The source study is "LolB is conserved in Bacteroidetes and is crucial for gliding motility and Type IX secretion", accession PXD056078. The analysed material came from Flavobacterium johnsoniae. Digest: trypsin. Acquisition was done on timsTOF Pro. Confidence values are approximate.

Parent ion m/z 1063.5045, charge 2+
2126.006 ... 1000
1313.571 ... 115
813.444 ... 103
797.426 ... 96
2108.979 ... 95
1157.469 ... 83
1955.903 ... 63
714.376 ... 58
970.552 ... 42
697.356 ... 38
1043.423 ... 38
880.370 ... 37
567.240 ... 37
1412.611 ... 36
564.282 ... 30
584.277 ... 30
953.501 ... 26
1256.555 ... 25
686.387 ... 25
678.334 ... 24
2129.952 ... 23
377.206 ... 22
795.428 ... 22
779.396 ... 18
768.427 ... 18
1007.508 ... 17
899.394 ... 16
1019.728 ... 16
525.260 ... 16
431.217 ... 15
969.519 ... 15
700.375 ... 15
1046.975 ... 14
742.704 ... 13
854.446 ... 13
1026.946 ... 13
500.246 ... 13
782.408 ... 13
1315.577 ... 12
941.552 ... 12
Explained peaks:
y3 +TEK	377.21
y7	880.37
y8 +Y	1043.42
y9 +N	1157.47
y10 +V	1256.56
y11 +G	1313.57
y12 +V	1412.61
y17	1955.90
b7	714.38
b8 +V	813.44
b10 +GV	969.52
b6-NH3	584.28
b7-NH3	697.36
b8-H2O	795.43
prec	2126.01
Putative peptide: GITQSNLVGVNYSDDWTEK
How sure: fairly high
Error: -0.9 ppm
Intensity explained: 73%
Bond coverage: 8 of 18
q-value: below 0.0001
Species: Flavobacterium johnsoniae